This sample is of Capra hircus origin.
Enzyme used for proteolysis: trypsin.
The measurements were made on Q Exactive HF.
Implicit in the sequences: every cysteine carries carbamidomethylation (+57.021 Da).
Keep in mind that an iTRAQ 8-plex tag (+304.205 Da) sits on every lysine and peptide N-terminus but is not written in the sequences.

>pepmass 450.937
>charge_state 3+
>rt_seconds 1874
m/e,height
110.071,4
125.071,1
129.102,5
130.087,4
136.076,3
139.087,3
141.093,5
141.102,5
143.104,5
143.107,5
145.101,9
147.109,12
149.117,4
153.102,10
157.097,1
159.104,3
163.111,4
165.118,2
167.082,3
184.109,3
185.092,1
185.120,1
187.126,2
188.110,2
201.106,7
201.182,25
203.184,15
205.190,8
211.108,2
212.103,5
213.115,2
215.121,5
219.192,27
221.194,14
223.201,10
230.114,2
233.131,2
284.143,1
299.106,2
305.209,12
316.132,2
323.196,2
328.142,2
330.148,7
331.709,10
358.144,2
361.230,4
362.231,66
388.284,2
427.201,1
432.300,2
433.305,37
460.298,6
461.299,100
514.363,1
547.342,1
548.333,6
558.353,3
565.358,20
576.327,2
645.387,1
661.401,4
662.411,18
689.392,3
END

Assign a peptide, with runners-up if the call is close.
GVPMPNK [0.95]

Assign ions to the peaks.
565.36	y2 +NK
662.41	y3 +P
331.71	y3^2
362.23	b1 +G
461.30	b2 +V
558.35	b3 +P
689.39	b4 +M
548.33	y2-NH3
645.39	y3-NH3
323.20	y3-NH3^2
433.31	a2
661.40	a4
184.11	int(PN-CO)
212.10	int(PN)
305.21	intact tag